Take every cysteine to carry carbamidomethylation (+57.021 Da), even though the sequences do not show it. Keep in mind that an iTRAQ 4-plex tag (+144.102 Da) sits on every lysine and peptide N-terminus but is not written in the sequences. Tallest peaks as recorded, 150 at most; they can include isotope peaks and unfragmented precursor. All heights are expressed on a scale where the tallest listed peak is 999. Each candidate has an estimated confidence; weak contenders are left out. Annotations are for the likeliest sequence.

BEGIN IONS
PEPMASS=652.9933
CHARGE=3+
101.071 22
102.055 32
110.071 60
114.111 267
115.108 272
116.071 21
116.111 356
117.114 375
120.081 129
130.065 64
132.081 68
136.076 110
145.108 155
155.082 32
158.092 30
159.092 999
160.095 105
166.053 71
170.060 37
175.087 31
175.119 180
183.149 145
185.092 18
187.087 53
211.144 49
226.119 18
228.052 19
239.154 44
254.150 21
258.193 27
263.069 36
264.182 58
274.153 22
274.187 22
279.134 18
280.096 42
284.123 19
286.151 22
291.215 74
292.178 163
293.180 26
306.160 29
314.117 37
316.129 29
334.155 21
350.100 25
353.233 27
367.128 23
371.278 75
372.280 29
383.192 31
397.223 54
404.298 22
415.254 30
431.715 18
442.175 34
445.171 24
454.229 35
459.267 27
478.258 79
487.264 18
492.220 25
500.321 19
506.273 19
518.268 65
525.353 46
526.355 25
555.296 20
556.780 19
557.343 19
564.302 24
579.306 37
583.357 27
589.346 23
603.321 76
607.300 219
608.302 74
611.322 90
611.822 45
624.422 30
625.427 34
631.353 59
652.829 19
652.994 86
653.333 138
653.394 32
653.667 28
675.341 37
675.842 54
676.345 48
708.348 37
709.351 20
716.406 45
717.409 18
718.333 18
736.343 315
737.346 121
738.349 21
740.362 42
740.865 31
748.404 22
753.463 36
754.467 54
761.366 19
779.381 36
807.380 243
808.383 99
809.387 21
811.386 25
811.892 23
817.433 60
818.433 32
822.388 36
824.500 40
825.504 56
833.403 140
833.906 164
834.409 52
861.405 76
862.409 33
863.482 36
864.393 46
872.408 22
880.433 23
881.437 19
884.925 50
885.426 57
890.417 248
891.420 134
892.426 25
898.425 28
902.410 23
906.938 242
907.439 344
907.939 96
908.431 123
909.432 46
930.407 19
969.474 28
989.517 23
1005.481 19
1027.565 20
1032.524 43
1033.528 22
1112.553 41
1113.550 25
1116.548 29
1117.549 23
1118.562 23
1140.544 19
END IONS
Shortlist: unassigned
Observed mass: 1955.958 Da

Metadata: Organism of origin: Mus musculus. The enzyme used for digestion was trypsin. Which instrument? Q Exactive.